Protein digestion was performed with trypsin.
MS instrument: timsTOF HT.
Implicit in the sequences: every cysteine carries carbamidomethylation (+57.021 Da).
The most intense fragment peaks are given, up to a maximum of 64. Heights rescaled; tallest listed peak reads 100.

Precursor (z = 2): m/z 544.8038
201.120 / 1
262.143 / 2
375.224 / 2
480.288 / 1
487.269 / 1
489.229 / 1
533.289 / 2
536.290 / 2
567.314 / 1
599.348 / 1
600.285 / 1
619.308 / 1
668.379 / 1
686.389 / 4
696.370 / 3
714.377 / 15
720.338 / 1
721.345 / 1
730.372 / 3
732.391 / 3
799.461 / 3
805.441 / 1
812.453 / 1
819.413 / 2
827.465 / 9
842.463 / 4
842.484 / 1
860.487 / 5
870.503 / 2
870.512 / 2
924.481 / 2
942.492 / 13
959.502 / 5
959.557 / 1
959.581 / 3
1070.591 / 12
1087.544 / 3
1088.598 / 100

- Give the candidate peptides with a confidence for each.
  EVLRSEIN(+0.98)K (prob. 0.99)

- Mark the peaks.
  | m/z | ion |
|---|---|
| 201.12 | a2 |
| 262.14 | y2 |
| 375.22 | y3 |
| 480.29 | y8++ |
| 536.29 | p-NH3++ |
| 686.39 | a6 |
| 696.37 | b6-H2O |
| 714.38 | b6 |
| 730.37 | y6-NH3 |
| 827.47 | b7 |
| 842.46 | y7-H2O |
| 860.49 | y7 |
| 924.48 | b8-H2O |
| 942.49 | b8 |
| 959.56 | y8 |
| 1088.60 | p |

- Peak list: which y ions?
  y2, y3, y7 and y8.

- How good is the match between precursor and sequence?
  theoretical_mz=544.8009; error=+5.2 ppm.